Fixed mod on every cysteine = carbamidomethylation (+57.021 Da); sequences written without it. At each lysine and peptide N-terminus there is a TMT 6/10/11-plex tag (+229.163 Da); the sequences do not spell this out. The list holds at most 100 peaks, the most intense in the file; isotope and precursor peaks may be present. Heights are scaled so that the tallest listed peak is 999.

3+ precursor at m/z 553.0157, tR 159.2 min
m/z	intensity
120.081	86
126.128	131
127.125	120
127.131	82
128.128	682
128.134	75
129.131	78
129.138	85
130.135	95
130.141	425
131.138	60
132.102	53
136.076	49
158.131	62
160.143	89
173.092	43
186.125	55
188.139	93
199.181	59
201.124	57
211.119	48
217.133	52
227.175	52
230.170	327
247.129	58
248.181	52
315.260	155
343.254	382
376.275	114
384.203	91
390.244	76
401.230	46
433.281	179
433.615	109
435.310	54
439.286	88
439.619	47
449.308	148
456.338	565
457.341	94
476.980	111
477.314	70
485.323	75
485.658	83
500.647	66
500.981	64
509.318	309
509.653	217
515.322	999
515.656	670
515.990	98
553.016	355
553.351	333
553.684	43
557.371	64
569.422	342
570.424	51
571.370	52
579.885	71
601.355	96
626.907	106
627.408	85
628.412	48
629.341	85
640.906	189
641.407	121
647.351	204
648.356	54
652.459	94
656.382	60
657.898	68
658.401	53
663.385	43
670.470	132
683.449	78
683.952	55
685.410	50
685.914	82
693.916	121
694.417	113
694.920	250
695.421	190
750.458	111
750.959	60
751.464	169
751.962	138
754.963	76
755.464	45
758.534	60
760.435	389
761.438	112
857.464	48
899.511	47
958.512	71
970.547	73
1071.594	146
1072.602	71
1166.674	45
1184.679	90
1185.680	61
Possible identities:
- IILTARPFRLDL, probability 99%
Formula: C75[13C]4H134N19[15N]O18; Share of listed intensity explained: 51%; Cleavages seen: 9 of 11; Source protein: Neutral alpha-glucosidase AB (GANAB, Q14697); Residues: 149-160; Taxon: Homo sapiens; Neutral mass: 1656.025 Da; Specificity: one end was not made by the enzyme
Identified fragments: 120.081 -> immonium F, 126.128 -> reporter, 127.125 -> reporter, 127.131 -> reporter, 128.128 -> reporter, 128.134 -> reporter, 129.131 -> reporter, 129.138 -> reporter, 130.135 -> reporter, 130.141 -> reporter, 131.138 -> reporter, 132.102 -> y1, 230.170 -> cleaved tag, 247.129 -> y2, 315.260 -> a1, 343.254 -> b1, 401.230 -> internal RPF, 449.308 -> b6(2+), 456.338 -> b2, 457.341 -> b2 iso1, 553.016 -> prec(3+), 553.351 -> prec(3+) iso1, 553.684 -> prec(3+) iso2, 569.422 -> b3, 570.424 -> b3 iso1, 571.370 -> b8(2+), 601.355 -> y10(2+), 629.341 -> internal PFRLD, 640.906 -> b9-NH3(2+), 641.407 -> b9-NH3(2+) iso1, 652.459 -> b4-H2O, 657.898 -> y11(2+), 658.401 -> y11(2+) iso1, 663.385 -> y5, 670.470 -> b4, 754.963 -> b11-NH3(2+), 755.464 -> b11-NH3(2+) iso1, 760.435 -> y6, 761.438 -> y6 iso1, 899.511 -> y7-NH3, 970.547 -> y8-NH3, 1071.594 -> y9-NH3, 1072.602 -> y9-NH3 iso1, 1184.679 -> y10-NH3, 1185.680 -> y10-NH3 iso1

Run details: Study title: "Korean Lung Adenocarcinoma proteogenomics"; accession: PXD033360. The sample under study is from Homo sapiens. Recorded for this sample: material: lung tissue; clinical group: never-smoker lung adenocarcinoma without EGFR or ALK alteration; extract: tryptic peptides, high-pH reversed-phase fraction, global proteome; fraction: 10. Proteolytic enzyme: trypsin. The measurements used Q Exactive as the mass spectrometer and HCD for fragmentation.